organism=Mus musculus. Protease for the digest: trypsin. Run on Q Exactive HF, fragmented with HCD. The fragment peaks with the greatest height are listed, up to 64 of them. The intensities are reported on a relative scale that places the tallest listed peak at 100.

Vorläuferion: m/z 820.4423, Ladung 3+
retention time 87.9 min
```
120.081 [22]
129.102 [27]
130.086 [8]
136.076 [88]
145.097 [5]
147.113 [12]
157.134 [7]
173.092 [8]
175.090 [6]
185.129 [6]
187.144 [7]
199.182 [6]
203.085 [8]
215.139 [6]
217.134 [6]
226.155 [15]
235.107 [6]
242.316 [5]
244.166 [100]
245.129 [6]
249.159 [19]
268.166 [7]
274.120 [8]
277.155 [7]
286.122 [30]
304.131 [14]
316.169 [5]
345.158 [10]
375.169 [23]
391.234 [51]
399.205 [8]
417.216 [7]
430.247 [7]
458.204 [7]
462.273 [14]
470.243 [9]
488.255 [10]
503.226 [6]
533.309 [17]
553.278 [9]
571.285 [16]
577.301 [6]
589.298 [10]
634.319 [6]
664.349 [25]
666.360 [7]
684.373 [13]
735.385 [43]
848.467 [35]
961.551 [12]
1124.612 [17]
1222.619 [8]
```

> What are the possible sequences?
ATMALTLGGTAYAIYLLAMAAFPK (confident, 99%)

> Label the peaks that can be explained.
120.081 (imm F) | 129.102 (y1-18) | 130.086 (y1-17) | 136.076 (imm Y) | 145.097 (a2) | 147.113 (y1) | 157.134 (internal AL-28) | 173.092 (b2) | 175.090 (internal MA-28) | 185.129 (internal AL) | 187.144 (internal LT-28) | 203.085 (internal MA) | 215.139 (internal LT) | 217.134 (internal FP-28) | 226.155 (y2-18) | 235.107 (internal AY) | 244.166 (y2) | 245.129 (internal FP) | 249.159 (internal IY-28) | 274.120 (internal AMA) | 277.155 (internal IY) | 286.122 (b3-18) | 304.131 (b3) | 316.169 (internal MAL) | 345.158 (internal AMAA) | 375.169 (b4) | 391.234 (y3) | 417.216 (internal TMAL) | 462.273 (y4) | 470.243 (b5-18) | 488.255 (b5) | 533.309 (y5) | 571.285 (b6-18) | 589.298 (b6) | 664.349 (y6) | 684.373 (b7-18) | 735.385 (y7) | 848.467 (y8) | 961.551 (y9) | 1124.612 (y10) | 1222.619 (b13)

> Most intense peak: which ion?
At m/z 244.166 the ion is y2, which denotes the last 2 residues (PK), charge 1+.